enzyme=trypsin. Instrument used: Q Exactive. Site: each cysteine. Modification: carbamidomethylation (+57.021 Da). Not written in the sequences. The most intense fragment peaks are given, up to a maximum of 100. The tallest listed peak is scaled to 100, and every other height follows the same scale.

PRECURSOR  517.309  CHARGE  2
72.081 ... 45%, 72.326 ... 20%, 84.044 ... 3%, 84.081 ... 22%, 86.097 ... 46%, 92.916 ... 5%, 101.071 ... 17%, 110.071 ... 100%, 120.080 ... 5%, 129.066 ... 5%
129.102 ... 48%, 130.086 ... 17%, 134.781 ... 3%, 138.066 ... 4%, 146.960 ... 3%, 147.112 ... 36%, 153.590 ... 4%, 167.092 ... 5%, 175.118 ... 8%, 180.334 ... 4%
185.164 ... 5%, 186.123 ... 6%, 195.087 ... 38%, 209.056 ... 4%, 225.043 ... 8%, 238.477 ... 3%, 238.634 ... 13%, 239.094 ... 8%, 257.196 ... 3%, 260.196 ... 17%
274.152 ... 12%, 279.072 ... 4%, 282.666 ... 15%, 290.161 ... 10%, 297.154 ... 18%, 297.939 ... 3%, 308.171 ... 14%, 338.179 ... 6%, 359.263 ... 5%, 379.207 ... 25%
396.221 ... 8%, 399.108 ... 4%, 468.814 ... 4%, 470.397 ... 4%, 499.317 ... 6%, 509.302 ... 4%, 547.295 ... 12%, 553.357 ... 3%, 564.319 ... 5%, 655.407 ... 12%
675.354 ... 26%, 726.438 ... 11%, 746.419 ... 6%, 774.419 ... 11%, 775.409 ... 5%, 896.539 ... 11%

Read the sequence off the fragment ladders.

The 2+ precursor ion, m/z 517.309, has neutral mass 1032.603 Da.

Beginning at water plus a proton (19.018), read the y ions from the C-terminus:
y1 147.112: +128.094 = K
y2 260.196: +113.084 = L/I
y3 359.263: +99.067 = V
y ion 655.407: +296.144 = an open gap
y ion 726.438: +71.031 = A
y ion 896.539: +170.101 = a mass that would fit A + V, or G + L/I
Last y ion to MH+: 137.07 = H

The b ladder begins at 1.007 (a proton) and is read from the N-terminus:
b2 195.087: +194.080 = a mass that would fit G + H
b3 308.171: +113.084 = L/I
b4 379.207: +71.036 = A
b6 547.295: +168.088 = a mass that would fit A + P
b7 675.354: +128.059 = Q
b8 774.419: +99.065 = V
Spacing between the final b ion and MH+ minus water: 241.18 = a mass that would fit K + L/I

Between the cleavages of b 195.087 and y 896.539, by the precursor mass: 57.01 = G

Putting the steps together: HGLA<168.088>QVLK. This is not a full sequence. L = Leu or Ile.

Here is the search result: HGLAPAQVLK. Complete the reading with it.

The gap of 168.088 is PA, calculated 168.090.
The peptide's calculated mass is 1032.608 Da.

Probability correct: 99%
Ion assignments:
72.081 imm. V
84.044 imm. Q-NH3
84.081 imm. K-NH3
86.097 imm. L/I
101.071 imm. Q
110.071 imm. H
129.102 y(1)-H2O
130.086 y(1)-NH3
147.112 y(1)
167.092 a(2)
195.087 b(2)
238.634 b(5)++
260.196 y(2)
274.152 b(6)++
290.161 b(3)-H2O
297.154 int PAQ
308.171 b(3)
338.179 b(7)++
359.263 y(3)
379.207 b(4)
396.221 int PAQV
509.302 int PAQVL
547.295 b(6)
655.407 y(6)
675.354 b(7)
726.438 y(7)
774.419 b(8)
896.539 y(9)